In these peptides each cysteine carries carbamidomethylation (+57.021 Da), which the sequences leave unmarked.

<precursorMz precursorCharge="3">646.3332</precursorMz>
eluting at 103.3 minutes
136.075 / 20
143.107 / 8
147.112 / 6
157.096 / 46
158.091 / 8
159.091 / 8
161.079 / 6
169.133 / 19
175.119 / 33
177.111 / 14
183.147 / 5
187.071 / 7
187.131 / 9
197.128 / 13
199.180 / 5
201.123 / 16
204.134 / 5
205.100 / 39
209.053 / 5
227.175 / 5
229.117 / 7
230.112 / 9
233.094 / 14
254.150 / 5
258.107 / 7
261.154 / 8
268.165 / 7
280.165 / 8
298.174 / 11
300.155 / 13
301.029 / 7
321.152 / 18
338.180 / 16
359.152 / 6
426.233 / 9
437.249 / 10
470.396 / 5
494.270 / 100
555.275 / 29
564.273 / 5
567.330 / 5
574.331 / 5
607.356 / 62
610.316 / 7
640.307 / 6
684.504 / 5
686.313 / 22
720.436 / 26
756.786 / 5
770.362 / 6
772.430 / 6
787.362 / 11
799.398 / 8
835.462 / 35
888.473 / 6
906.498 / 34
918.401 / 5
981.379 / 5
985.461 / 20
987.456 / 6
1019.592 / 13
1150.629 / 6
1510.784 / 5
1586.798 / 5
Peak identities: 175.119 y1; 338.180 y2; 437.249 y3; 494.270 y4; 607.356 y5; 720.436 y6; 835.462 y7; 906.498 y8; 1019.592 y9; 1150.629 y10; 233.094 b2; 787.362 b7; 918.401 b8; 158.091 y1-NH3; 321.152 y2-NH3; 161.079 y2-NH3(2+); 640.307 b6-H2O; 205.100 a2; 157.096 int(GV); 169.133 int(PV-CO); 187.071 int(AD); 197.128 int(PV); 199.180 int(IL-CO); 201.123 int(VT); 227.175 int(IL); 229.117 int(DI); 230.112 int(TQ); 258.107 int(QE); 280.165 int(PVT-H2O); 298.174 int(PVT); 300.155 int(LAD); 359.152 int(TQE); 426.233 int(PVTQ); 555.275 int(PVTQE); 686.313 int(PVTQEM); 136.075 Y immonium
Interpretation: TMPVTQEMLADILGVYR
Confidence in the match: 99%
Runners-up: none close
Theoretical neutral mass: 1935.9798 Da; Error: -1.0 ppm; Share of listed intensity explained: 79%; Bond coverage: 11 of 16; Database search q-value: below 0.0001; Protein: Putative Transcriptional regulator, Crp/Fnr family (NITMOv2_3277, A0A0K2GFD1); Protein positions: 173-189; Observed mass: 1935.978 Da; Order not fixed by the main ion series: T1-M2, P3-E7

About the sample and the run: This one is from Nitrospira moscoviensis. For digestion, trypsin was used. What were the spectra measured on? Q Exactive.